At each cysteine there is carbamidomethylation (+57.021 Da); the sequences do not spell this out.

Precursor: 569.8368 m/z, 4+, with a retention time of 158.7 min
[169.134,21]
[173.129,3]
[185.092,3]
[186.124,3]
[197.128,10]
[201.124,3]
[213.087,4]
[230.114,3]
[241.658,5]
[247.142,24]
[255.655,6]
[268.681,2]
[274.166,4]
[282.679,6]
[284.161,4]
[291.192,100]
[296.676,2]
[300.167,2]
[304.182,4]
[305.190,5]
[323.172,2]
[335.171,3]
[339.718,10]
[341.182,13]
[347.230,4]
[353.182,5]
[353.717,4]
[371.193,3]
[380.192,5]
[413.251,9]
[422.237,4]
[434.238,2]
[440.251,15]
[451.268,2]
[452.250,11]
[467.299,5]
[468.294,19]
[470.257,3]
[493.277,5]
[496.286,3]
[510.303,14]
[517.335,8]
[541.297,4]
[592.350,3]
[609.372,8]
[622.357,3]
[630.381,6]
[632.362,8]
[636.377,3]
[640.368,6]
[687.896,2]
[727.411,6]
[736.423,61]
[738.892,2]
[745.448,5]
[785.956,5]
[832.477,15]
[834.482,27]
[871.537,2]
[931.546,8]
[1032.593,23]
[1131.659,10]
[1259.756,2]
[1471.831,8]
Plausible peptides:
1) IGKNPVPVPDKVTVSLDGLTVK - 0.99
Mods: none; Molecular formula: C103H178N26O31; Monoisotopic mass: 2275.3151 Da; Mass error: +1.3 ppm; Cleavages seen: 15 of 21; Order taken from the database: I1-N4, G18-L19, T20-K22
Labelled peaks:
mz,ion
347.230,y3
517.335,y5
632.362,y6
745.448,y7
832.477,y8
931.546,y9
1032.593,y10
1131.659,y11
1259.756,y12
630.381,y12++
687.896,y13++
1471.831,y14
736.423,y14++
785.956,y15++
834.482,y16++
413.251,b4
510.303,b5
255.655,b5++
609.372,b6
305.190,b6++
353.717,b7++
727.411,y14-H2O++
493.277,b5-NH3
247.142,b5-NH3++
592.350,b6-NH3
296.676,b6-NH3++
169.134,internal PV-CO
173.129,internal VT-CO
185.092,internal PD-CO
186.124,internal GK
197.128,internal PV
201.124,internal VT
213.087,internal PD
300.167,internal GKN
341.182,internal PDK
440.251,internal VPDK
541.297,internal PDKVT
640.368,internal PDKVTV

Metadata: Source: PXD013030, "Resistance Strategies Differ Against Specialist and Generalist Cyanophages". Conditions of this sample: organism: Synechococcus; treatment: cyanophage infection. Digestion of the proteins employed trypsin. Acquired on Q Exactive with HCD.